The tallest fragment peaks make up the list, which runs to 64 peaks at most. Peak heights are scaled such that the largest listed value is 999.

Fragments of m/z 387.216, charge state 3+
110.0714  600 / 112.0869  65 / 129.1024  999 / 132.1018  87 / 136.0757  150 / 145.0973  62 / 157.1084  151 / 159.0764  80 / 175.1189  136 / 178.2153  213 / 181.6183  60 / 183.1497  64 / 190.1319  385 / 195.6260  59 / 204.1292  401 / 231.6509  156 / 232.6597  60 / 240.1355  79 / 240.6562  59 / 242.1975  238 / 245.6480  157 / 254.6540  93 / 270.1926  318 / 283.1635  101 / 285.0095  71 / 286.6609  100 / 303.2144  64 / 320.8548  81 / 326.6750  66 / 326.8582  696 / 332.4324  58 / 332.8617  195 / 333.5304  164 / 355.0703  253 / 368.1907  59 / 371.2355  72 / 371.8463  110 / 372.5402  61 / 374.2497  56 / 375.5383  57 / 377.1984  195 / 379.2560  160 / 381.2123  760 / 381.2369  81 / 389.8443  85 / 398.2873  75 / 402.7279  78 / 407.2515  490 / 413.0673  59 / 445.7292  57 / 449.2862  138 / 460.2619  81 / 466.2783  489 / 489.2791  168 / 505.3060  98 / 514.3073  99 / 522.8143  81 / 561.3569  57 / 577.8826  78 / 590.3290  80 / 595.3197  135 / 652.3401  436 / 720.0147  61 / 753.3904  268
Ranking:
1) RIHTGEKRY | 85%
2) RLHTGEKRY | 15%
The sequence fits with Ile and with Leu.
Modified residues: none
Molecular formula: C50H82N18O14
Cleavages seen: 5 of 8
Order not shown by the fragments: R1-I2, K7-Y9
Explained peaks, assuming the first:
imm(H) 110.0714
imm(R-NH3) 112.0869
imm(Y) 136.0757
internal TG 159.0764
b3 2+ 204.1292
a2 242.1975
b4-H2O 2+ 245.6480
b4 2+ 254.6540
b2 270.1926
b5 2+ 283.1635
y5 2+ 326.6750
y6-H2O 2+ 368.1907
y6 2+ 377.1984
a3 379.2560
p-H2O 3+ 381.2123
b7-H2O 2+ 402.7279
b3 407.2515
y7 2+ 445.7292
y3 466.2783
y4 595.3197
y5 652.3401
y6 753.3904

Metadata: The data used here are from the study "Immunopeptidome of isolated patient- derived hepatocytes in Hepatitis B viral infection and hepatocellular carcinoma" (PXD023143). The biological source of the sample is Homo sapiens. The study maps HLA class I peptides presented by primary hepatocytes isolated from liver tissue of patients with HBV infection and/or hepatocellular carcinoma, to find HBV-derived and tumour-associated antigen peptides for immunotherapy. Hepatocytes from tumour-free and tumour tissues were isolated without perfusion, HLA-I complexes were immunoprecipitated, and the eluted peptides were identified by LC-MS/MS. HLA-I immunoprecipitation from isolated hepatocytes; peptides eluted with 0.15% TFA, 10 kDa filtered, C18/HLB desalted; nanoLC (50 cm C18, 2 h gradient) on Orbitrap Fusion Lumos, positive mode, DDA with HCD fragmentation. Experimental condition: extract: HLA-I bound peptides (immunoprecipitation). No protease digestion was performed before the peptides were measured. Spectra were acquired by HCD fragmentation; the instrument was Orbitrap Fusion Lumos.